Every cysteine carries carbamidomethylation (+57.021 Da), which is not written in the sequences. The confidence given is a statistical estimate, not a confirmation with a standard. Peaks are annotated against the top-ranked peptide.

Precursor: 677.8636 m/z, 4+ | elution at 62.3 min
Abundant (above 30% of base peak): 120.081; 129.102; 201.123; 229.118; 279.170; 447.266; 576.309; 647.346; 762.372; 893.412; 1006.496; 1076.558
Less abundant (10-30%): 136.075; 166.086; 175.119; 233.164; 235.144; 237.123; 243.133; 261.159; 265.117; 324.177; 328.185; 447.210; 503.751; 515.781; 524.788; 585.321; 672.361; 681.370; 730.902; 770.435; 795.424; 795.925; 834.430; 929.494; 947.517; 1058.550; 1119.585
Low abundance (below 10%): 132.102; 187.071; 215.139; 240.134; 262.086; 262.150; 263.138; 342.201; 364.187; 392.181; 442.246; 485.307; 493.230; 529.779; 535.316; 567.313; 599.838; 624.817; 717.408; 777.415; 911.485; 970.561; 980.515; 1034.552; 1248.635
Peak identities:
- y1 +R, 175.119
- y2 +S, 262.150
- y4 +GK, 447.266
- y5 +E, 576.309
- y6 +A, 647.346
- y6(2+), 324.177
- y7 +D, 762.372
- y8 +M, 893.412
- y8(2+), 447.210
- y9 +L, 1006.496
- y9(2+), 503.751
- y10 +L, 1119.585
- y11(2+) +E, 624.817
- b2 +DL, 229.118
- b3 +V, 328.185
- b5 +KE, 585.321
- b11(2+), 599.838
- b12(2+) +Y, 681.370
- b13(2+) +V, 730.902
- b14(2+) +E, 795.424
- b5-H2O, 567.313
- b12-H2O(2+), 672.361
- b19-NH3(2+), 1058.550
- a2, 201.123
- internal-GE, 187.071
- internal-EL-CO, 215.139
- internal-YV-CO, 235.144
- internal-TY-CO, 237.123
- internal-EL, 243.133
- internal-YV, 263.138
- internal-TY, 265.117
- internal-VEL, 342.201
- internal-VTY, 364.187
- internal-YVE, 392.181
- internal-VKEK, 485.307
- internal-EVTY, 493.230
- Imm-Y, 136.075
- b14(2+) M+1, 795.925
Candidate: DLVKEKVGEVTYVELLMDAEGKSR
P(correct): 0.90
PTMs: none; Molecular formula: C118H198N30O40S; Theoretical neutral mass: 2707.4102 Da; Backbone bonds with an ion: 15 of 23; Protein match: Heterogeneous nuclear ribonucleoprotein M (HNRNPM, P52272); Measured neutral mass: 2707.425 Da

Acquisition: Derived from Homo sapiens. Experimental condition: clinical group: histologically normal; time: fetal; material: ovary; extract: basic reversed-phase peptide fractionation; method: basic reversed-phase fractionation, LTQ Orbitrap Elite; fraction: 22. Digested with trypsin. MS2 fragmentation method: HCD.